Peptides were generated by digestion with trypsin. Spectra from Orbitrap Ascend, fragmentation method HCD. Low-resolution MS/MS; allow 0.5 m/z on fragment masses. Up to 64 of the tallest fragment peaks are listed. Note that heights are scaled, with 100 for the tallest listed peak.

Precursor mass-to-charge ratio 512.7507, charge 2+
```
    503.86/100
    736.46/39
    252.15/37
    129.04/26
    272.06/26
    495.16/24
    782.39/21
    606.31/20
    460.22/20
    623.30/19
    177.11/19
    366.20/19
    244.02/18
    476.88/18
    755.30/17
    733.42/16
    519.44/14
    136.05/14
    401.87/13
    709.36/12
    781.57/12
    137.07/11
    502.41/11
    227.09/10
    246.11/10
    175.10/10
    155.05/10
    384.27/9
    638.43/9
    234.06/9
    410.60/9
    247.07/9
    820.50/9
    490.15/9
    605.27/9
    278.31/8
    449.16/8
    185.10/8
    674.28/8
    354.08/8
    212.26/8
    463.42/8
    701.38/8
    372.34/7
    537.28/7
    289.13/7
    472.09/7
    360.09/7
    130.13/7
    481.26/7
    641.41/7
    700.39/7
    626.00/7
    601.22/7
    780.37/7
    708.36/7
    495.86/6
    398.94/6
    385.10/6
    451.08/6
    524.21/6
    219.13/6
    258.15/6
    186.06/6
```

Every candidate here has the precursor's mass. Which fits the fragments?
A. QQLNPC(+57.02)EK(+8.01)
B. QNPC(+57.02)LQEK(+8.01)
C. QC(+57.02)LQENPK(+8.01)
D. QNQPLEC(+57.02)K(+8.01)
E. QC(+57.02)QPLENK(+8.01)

C

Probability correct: 0.99
Interpreted peaks: y1 = 155.05, y2 = 252.15, y3 = 366.20, y4 = 495.16, y5 = 623.30, y6 = 736.46, b2 = 289.13, y2-H2O = 234.06, y5-H2O = 605.27, y5-NH3 = 606.31, b2-NH3 = 272.06, b6-H2O = 755.30, parent-H2O(2+) = 503.86